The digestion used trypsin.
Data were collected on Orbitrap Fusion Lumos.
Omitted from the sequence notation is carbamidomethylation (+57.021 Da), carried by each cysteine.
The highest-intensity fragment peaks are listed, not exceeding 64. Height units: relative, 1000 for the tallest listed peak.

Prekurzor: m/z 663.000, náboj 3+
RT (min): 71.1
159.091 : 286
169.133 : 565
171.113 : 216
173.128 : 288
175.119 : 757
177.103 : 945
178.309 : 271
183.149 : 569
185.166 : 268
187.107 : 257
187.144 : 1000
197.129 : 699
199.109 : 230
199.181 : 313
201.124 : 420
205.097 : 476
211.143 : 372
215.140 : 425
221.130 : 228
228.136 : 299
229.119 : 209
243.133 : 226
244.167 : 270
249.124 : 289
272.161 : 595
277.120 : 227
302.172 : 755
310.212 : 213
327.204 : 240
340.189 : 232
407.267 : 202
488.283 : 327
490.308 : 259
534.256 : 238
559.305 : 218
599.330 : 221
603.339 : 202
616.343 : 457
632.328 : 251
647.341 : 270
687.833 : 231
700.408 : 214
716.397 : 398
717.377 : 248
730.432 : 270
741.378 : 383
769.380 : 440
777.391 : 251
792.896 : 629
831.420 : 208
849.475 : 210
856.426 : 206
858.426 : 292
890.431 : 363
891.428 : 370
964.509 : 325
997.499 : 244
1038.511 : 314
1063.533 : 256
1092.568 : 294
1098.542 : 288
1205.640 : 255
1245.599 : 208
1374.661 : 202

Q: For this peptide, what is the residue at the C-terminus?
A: Arginine [R].

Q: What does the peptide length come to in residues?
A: 18 residues.

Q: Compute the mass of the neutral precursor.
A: 1985.978 Da, from (m/z − 1.00728) × 3.

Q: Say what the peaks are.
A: y1 = 175.119, y6 = 632.328, y7 = 769.380, y9 = 997.499, y10 = 1098.542, y11 = 1245.599, y12 = 1374.661, y12(2+) = 687.833, y14(2+) = 792.896, y15(2+) = 858.426, b3 = 272.161, y4-17(2+) = 229.119, a3 = 244.167, int. PIE = 340.189

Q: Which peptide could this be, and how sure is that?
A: TGIMPIEFTLDHTGPMAR - 99%

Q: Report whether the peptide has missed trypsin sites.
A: Count: 0.

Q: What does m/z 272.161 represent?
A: The peak at m/z 272.161 is assigned to b3, which represents the first 3 residues (TGI), charge 1+.

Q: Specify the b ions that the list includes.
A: b3.